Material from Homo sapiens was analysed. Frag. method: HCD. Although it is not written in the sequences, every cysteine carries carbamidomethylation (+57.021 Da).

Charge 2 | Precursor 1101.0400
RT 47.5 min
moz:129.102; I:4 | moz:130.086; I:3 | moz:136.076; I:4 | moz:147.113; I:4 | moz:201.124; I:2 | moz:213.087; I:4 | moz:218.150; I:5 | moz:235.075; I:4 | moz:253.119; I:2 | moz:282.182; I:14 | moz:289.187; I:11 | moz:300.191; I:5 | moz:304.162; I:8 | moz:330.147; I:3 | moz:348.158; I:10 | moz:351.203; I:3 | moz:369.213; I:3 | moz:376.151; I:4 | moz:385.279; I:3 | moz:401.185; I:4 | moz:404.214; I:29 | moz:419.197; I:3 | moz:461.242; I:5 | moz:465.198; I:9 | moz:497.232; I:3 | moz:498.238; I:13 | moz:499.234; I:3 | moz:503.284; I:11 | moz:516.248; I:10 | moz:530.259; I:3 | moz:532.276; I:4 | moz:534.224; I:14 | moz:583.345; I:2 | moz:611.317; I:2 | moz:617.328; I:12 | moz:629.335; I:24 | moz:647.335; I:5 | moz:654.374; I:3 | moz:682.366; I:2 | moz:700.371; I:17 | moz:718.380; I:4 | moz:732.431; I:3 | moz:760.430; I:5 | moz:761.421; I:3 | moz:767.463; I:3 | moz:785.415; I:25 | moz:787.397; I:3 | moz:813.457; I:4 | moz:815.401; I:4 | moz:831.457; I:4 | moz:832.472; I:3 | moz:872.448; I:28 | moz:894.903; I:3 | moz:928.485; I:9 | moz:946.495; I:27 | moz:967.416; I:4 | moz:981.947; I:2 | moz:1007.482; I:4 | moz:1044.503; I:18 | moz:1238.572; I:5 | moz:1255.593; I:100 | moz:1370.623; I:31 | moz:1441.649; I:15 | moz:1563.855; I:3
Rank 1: ISVISM(ox)LADPNGDSPANVDAAK
P(correct): 99%
Modifications: oxidation on M6
Theoretical neutral mass: 2200.0682 Da
Precursor mass error: -1.2 ppm
Cleavages seen: 16 of 21
Organism: Homo sapiens
Peak identities: [(129.102, "y(1)-H2O"), (130.086, "y(1)-NH3"), (147.113, "y(1)"), (201.124, "b(2)"), (213.087, "internal DP"), (218.150, "y(2)"), (235.075, "internal SM(ox)"), (282.182, "b(3)-H2O"), (289.187, "y(3)"), (300.191, "b(3)"), (330.147, "internal ISM(ox)-H2O"), (348.158, "internal ISM(ox)"), (404.214, "y(4)"), (419.197, "internal SM(ox)LA"), (461.242, "internal ISM(ox)L"), (503.284, "y(5)"), (583.345, "b(6)-CH4SO"), (617.328, "y(6)"), (629.335, "b(6)-H2O"), (647.335, "b(6)"), (732.431, "a(7)"), (760.430, "b(7)"), (767.463, "b(8)-CH4SO"), (785.415, "y(8)"), (813.457, "b(8)-H2O"), (831.457, "b(8)"), (872.448, "y(9)"), (894.903, "y(18)^2+"), (928.485, "b(9)-H2O"), (946.495, "b(9)"), (1044.503, "y(11)"), (1238.572, "y(13)-NH3"), (1255.593, "y(13)"), (1370.623, "y(14)"), (1441.649, "y(15)")]